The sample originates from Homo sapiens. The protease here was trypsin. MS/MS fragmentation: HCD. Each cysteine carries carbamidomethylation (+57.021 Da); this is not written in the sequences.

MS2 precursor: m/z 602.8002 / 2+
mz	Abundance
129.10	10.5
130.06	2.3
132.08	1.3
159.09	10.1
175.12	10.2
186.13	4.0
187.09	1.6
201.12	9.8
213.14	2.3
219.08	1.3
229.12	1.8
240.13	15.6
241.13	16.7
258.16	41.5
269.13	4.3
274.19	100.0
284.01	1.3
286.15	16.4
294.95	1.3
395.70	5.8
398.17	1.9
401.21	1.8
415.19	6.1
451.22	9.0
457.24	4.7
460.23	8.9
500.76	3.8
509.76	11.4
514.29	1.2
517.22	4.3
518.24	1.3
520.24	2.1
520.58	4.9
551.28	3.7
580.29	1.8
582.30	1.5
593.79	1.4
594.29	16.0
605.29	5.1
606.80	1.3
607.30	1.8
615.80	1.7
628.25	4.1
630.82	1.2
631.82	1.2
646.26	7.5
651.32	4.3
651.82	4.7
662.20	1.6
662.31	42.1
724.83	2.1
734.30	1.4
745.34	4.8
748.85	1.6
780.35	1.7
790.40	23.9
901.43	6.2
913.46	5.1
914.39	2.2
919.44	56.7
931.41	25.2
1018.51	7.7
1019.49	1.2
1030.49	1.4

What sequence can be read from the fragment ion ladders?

The precursor ion (m/z 602.8002, charge 2+) has a neutral mass of 1203.586 Da.

For the y series, read from the C-terminus and start from water plus a proton (19.018):
y1 175.12: +156.10 = R
y2 274.19: +99.07 = V
y 605.29: +331.10 = an unresolved gap
y 662.31: +57.02 = G
y 790.40: +128.09 = K
y 919.44: +129.04 = E
y 1018.51: +99.07 = V
From the final y ion to the whole peptide (MH+): 186.08 = W

For the b series, read from the N-terminus and start from a proton (1.007):
b2 286.15: +285.14 = possibly E + R, or V + W (order not shown)
b3 415.19: +129.04 = E
b 931.41: +516.22 = an unresolved gap
b 1030.49: +99.08 = V
What remains between the final b ion and the whole peptide (MH+, less water)? 156.09 = R

That gives WVEKG[331.10 Da]VR; these steps do not settle the rest.

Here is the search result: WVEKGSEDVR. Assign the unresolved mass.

Gap 331.10 -> SED (331.102)
Peptide mass: 1203.588 Da (calculated).

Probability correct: 99%
Peak identities:
159.09	imm. W
175.12	y1
201.12	internal VE-CO
229.12	internal VE
258.16	a2
274.19	y2
286.15	b2
395.70	y7 2+
415.19	b3
451.22	y8-H2O 2+
460.23	y8 2+
500.76	y9-H2O 2+
509.76	y9 2+
582.30	b5-H2O
593.79	prec-H2O 2+
594.29	prec-NH3 2+
605.29	y5
662.31	y6
790.40	y7
901.43	y8-H2O
919.44	y8
931.41	b8
1018.51	y9
1030.49	b9